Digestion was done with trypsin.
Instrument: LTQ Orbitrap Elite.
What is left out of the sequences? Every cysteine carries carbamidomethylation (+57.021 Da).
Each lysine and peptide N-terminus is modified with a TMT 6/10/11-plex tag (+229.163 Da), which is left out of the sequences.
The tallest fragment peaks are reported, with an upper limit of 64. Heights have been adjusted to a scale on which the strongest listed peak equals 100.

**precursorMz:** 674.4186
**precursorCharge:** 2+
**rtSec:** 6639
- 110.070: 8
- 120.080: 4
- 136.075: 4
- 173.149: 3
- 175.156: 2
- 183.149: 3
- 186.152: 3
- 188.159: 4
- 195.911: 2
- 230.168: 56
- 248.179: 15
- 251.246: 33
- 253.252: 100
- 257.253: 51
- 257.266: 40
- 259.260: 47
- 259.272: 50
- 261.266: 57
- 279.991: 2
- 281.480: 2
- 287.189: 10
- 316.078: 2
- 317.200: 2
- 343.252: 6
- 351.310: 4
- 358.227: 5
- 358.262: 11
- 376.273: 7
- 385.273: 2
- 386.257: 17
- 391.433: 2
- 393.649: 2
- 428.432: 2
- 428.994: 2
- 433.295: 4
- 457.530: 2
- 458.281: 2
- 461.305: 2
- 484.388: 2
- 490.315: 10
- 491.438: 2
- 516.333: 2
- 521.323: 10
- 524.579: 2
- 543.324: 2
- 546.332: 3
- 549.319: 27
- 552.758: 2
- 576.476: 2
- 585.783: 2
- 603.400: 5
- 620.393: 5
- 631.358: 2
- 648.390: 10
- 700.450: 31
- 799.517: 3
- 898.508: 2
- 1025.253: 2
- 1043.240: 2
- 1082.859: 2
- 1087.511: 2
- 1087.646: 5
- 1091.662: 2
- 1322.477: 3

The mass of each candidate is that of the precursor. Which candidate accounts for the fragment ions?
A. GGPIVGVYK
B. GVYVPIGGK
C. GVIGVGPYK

Choice B (GVYVPIGGK).

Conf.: almost certain
Annotated peaks: 136.075 immonium Y | 230.168 tag ion | 287.189 b(1) | 358.262 a(2) | 376.273 y(1) | 386.257 b(2) | 433.295 y(2) | 490.315 y(3) | 521.323 a(3) | 549.319 b(3) | 603.400 y(4) | 620.393 a(4) | 648.390 b(4) | 700.450 y(5) | 799.517 y(6)